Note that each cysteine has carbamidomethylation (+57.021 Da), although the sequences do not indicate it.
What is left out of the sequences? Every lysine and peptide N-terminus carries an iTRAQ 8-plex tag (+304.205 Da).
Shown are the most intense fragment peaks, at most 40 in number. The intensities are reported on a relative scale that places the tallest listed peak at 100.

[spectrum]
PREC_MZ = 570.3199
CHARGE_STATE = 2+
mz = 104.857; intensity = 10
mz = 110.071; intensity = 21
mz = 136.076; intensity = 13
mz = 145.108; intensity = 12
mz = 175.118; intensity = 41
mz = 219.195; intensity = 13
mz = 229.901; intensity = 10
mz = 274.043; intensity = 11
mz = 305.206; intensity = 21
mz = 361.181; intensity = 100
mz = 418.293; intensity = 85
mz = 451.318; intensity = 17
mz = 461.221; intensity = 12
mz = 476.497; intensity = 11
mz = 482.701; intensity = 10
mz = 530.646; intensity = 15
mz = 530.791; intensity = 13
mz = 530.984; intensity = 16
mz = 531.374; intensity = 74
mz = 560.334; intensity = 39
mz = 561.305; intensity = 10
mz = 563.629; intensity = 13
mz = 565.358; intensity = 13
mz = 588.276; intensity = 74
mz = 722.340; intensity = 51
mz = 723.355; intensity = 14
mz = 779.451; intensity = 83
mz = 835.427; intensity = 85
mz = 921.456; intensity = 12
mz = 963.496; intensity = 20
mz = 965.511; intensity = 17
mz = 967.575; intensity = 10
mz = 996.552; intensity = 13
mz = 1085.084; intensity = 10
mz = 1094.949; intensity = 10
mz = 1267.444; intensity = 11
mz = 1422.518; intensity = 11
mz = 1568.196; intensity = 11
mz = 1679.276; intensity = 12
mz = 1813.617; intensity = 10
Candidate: LFVDGER [0.95]
Modifications: only the fixed ones
Molecular formula: C44[13C]7H82N13[15N]O15
Monoisotopic mass: 1138.6289 Da
Bond coverage: 4 of 6
Measured neutral mass: 1138.625 Da
Order not fixed by the main ion series: V3-D4, G5-E6
Peak labels: 175.118 y1, 361.181 y3, 722.340 y6, 418.293 b1, 565.358 b2, 779.451 b4, 965.511 b6, 561.305 p-18^2, 305.206 intact tag, 723.355 y6 iso1

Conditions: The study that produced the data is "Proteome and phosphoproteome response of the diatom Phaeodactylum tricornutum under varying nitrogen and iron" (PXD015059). The specimen is from Phaeodactylum tricornutum. Recorded for this sample: material: cells; fraction: fraction 2. Data were collected on LTQ Orbitrap Velos.